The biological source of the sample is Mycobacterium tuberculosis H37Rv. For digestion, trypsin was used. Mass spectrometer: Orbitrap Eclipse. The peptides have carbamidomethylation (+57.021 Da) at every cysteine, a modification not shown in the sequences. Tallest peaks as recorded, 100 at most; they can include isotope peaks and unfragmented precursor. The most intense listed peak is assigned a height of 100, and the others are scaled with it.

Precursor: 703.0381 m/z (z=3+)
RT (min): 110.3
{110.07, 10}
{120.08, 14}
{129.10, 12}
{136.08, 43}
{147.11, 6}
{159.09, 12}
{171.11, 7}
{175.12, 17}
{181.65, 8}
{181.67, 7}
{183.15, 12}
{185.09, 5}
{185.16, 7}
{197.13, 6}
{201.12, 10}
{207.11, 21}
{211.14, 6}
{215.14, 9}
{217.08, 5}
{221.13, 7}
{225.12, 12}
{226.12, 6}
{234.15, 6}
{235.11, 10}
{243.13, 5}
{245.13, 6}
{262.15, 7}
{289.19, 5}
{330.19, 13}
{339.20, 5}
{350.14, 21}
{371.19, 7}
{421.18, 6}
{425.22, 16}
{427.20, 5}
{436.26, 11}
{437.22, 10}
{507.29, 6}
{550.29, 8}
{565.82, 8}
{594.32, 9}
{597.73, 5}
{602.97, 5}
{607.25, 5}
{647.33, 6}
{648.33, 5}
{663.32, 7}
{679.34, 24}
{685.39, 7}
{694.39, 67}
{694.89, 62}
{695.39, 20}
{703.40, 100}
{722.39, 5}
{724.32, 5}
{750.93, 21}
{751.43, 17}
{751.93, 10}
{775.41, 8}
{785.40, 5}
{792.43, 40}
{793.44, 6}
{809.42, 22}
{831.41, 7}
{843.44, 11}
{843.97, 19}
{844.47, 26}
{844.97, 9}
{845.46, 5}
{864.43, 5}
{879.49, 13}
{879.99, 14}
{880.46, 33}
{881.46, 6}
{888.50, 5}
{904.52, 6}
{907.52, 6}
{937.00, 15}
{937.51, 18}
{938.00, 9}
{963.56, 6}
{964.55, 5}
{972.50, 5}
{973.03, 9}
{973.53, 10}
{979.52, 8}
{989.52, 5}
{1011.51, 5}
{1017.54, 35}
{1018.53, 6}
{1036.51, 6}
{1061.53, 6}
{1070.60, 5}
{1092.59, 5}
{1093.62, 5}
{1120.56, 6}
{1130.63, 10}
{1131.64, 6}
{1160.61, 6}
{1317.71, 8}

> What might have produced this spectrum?
YADAWIPIVVVRPSDYSR, high, 99%

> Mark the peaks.
y1+	175.12
y2+	262.15
y3+	425.22
y6+	724.32
y8+	979.52
y12++	694.39
y13++	750.93
y14++	843.97
y15++	879.49
y16++	937.00
b2+	235.11
b3+	350.14
b4+	421.18
b5+	607.25
y2-NH3+	245.13
y9-NH3+	1061.53
y10-NH3+	1160.61
y12-H2O++	685.39
a2+	207.11
immonium Y	136.08
immonium W	159.09
y12++ isotope	694.89
y12++ 2nd isotope	695.39
y13++ isotope	751.43
y13++ 2nd isotope	751.93
y14++ isotope	844.47
y14++ 2nd isotope	844.97
y15++ isotope	879.99
y16++ isotope	937.51
y16++ 2nd isotope	938.00

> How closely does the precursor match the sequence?
+1.3 ppm, based on a calculated m/z of 703.0372.

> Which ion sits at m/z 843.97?
m/z 843.97 corresponds to y14++, i.e. the last 14 residues (WIPIVVVRPSDYSR), charge 2+.